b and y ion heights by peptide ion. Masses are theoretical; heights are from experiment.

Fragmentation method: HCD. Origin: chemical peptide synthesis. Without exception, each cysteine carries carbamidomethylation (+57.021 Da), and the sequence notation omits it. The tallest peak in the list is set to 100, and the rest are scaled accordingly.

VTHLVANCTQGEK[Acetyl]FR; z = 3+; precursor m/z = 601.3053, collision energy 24
175.119,5[y1] 322.187,9[y2] 338.182,3[b3] 339.682,4[y5++] 368.211,5[b7++] 403.711,7[y6++]
448.226,14[b8++] 451.266,8[b4] 454.235,8[y7++] 492.293,16[y3] 498.750,8[b9++] 534.251,6[y8++]
550.335,14[b5] 562.779,5[b10++] 591.290,5[b11++] 626.791,3[y10++] 678.357,100[y5] 735.415,18[b7]
740.864,1[b13++] 806.416,58[y6] 895.445,13[b8] 907.463,15[y7] 996.493,7[b9] 1067.494,2[y8]
1124.552,1[b10]

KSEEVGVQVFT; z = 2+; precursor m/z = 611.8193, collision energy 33
120.066,37[y1] 216.134,4[b2] 267.134,100[y2] 315.658,4[b6++] 345.177,4[b3] 365.193,25[b7++]
366.202,3[y3] 429.222,19[b8++] 474.219,9[b4] 478.756,6[b9++] 494.261,2[y4] 573.288,24[b5]
630.309,37[b6] 729.378,49[b7] 857.436,77[b8] 956.505,54[b9] 1103.573,3[b10]

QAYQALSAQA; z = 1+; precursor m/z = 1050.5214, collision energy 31
200.103,47[b2] 218.114,13[y2] 289.151,4[y3] 363.166,100[b3] 491.225,18[b4] 562.262,27[b5]
675.346,11[b6] 762.378,9[b7] 833.415,8[b8] 961.474,4[b9]

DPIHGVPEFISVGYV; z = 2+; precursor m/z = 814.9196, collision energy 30
118.086,5[y1] 281.150,50[y2] 326.171,2[b3] 338.171,21[y3] 423.211,2[b8++] 437.239,10[y4]
463.230,11[b4] 496.745,30[b9++] 520.251,15[b5] 524.271,9[y5] 553.287,25[b10++] 596.803,36[b11++]
619.320,100[b6] 646.338,2[b12++] 674.848,19[b13++] 716.373,2[b7] 756.380,3[b14++] 845.415,21[b8]
992.484,42[b9] 1010.519,4[y9] 1105.568,34[b10] 1192.600,19[b11] 1291.668,9[b12] 1348.690,24[b13]

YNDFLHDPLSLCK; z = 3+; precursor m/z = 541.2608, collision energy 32
147.113,16[y1] 278.114,21[b2] 307.143,56[y2] 359.202,13[y6++] 393.140,8[b3] 395.680,2[b6++]
420.228,15[y3] 453.193,5[b7++] 485.245,51[y8++] 507.260,52[y4] 540.209,1[b4] 541.787,21[y9++]
615.321,20[y10++] 620.344,12[y5] 653.293,2[b5] 672.834,48[y11++] 717.396,100[y6] 729.856,62[y12++]
790.352,1[b6] 832.423,38[y7] 905.379,4[b7] 969.482,33[y8] 1082.566,8[y9]

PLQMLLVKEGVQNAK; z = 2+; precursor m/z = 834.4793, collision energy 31
147.113,16[y1] 211.144,26[b2] 218.150,12[y2] 332.193,17[y3] 339.203,100[b3] 373.196,12[y7++]
460.251,16[y4] 470.243,55[b4] 555.323,19[b10++] 559.320,5[y5] 583.327,55[b5] 599.861,2[y11++]
616.341,29[y6] 665.382,7[y12++] 696.411,43[b6] 725.908,2[b13++] 729.411,36[y13++] 745.384,36[y7]
761.427,7[b14++] 785.953,19[y14++] 795.480,28[b7] 873.479,69[y8] 972.547,60[y9] 1052.617,10[b9]
1085.631,64[y10] 1109.639,3[b10] 1198.715,31[y11] 1208.707,5[b11] 1329.756,26[y12] 1336.766,3[b12]
1450.809,2[b13] 1457.814,7[y13]

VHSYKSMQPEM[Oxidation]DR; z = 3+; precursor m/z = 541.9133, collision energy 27
175.119,7[y1] 237.135,55[b2] 290.146,1[y2] 324.167,4[b3] 332.142,18[y5++] 437.181,3[y3]
481.232,7[b8++] 487.230,2[b4] 566.224,2[y4] 569.255,9[y9++] 615.325,2[b5] 650.787,9[y10++]
663.277,65[y5] 694.303,100[y11++] 702.357,1[b6] 725.310,8[b12++] 762.832,6[y12++] 791.335,6[y6]
833.397,2[b7] 922.376,3[y7] 961.456,5[b8] 1009.408,8[y8]

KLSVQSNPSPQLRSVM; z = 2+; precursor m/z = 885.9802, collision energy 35
150.058,2[y1] 242.186,13[b2] 329.218,11[b3] 428.287,10[b4] 492.260,10[y4] 507.774,3[y9++]
556.345,6[b5] 605.344,7[y5] 643.377,6[b6] 718.404,4[b13++] 733.403,4[y6] 757.420,12[b7]
761.920,4[b14++] 811.455,8[b15++] 821.933,1[y15++] 830.455,35[y7] 854.473,5[b8] 917.487,12[y8]
941.505,5[b9] 1014.540,100[y9] 1128.583,24[y10] 1166.616,3[b11] 1215.615,40[y11] 1343.674,26[y12]
1442.742,6[y13] 1529.774,11[y14]

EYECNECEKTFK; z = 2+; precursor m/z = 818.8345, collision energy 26
147.113,25[y1] 293.113,25[b2] 294.181,34[y2] 395.229,50[y3] 422.156,16[b3] 523.324,22[y4]
608.260,56[y9++] 652.366,6[y5] 672.782,100[y10++] 754.313,44[y11++] 812.397,38[y6] 941.440,19[y7]
1055.483,31[y8] 1215.513,38[y9] 1343.488,6[b10] 1344.556,31[y10]

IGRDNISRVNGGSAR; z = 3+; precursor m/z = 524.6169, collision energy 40
171.113,8[b2] 175.119,100[y1] 246.156,6[y2] 278.646,3[b5++] 327.214,9[b3] 333.188,6[y3]
378.704,4[b7++] 390.210,13[y4] 408.725,4[y8++] 442.241,22[b4] 447.231,44[y5] 452.241,18[y9++]
456.754,24[b8++] 508.783,15[y10++] 556.284,44[b5] 561.274,67[y6] 563.310,6[b10++] 565.805,68[y11++]
591.821,5[b11++] 620.331,22[b12++] 623.318,43[y12++] 660.342,44[y7] 663.847,34[b13++] 669.368,18[b6]
699.366,13[b14++] 701.369,3[y13++] 756.400,13[b7]

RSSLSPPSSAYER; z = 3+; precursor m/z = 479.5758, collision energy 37
175.119,21[y1] 244.140,1[b2] 266.148,1[b5++] 304.162,2[y2] 314.674,3[b6++] 331.172,11[b3]
405.193,12[y7++] 444.257,24[b4] 453.719,13[y8++] 467.225,11[y3] 531.289,100[b5] 538.262,10[y4]
625.294,24[y5] 712.326,41[y6] 809.379,81[y7] 906.432,5[y8]

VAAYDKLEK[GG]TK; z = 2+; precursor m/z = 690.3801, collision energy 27
147.113,12[y1] 171.113,34[b2] 242.150,34[b3] 248.160,11[y2] 405.213,5[b4] 430.764,5[y6++]
488.277,6[y7++] 490.298,18[y3] 520.240,18[b5] 569.809,37[y8++] 605.327,100[y9++] 619.341,23[y4]
640.846,87[y10++] 648.335,7[b6] 732.425,31[y5] 761.419,12[b7] 860.520,32[y6] 890.462,12[b8]
975.547,46[y7] 1132.600,13[b9] 1138.610,33[y8] 1209.647,31[y9] 1233.647,10[b10] 1280.684,4[y10]

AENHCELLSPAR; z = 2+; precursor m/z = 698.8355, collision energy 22
175.119,13[y1] 343.209,33[y3] 430.241,47[y4] 452.189,20[b4] 541.774,27[y9++] 543.325,13[y5]
598.796,100[y10++] 612.219,13[b5] 656.409,13[y6] 663.317,7[y11++] 741.262,13[b6] 785.452,20[y7]
854.346,13[b7] 945.482,33[y8] 967.430,33[b8] 1054.462,20[b9] 1082.541,7[y9]

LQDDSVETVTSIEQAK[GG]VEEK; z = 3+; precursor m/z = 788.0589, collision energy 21
147.113,3[y1] 242.150,36[b2] 276.155,4[y2] 357.177,6[b3] 405.198,6[y3] 472.204,4[b4]
504.266,7[y4] 537.775,3[y8++] 559.236,2[b5] 594.317,2[y9++] 637.833,4[y10++] 658.304,3[b6]
688.357,6[y11++] 737.891,3[y12++] 746.404,7[y5] 787.347,3[b7] 817.441,7[y6] 852.936,11[y14++]
888.395,3[b8] 902.470,8[y15++] 945.500,7[y7] 945.986,10[y16++] 987.463,5[b9] 1003.500,11[y17++]
1044.011,2[b18++] 1061.013,100[y18++] 1074.543,15[y8] 1088.511,3[b10] 1125.043,5[y19++] 1187.627,4[y9]
1274.659,3[y10] 1375.706,8[y11]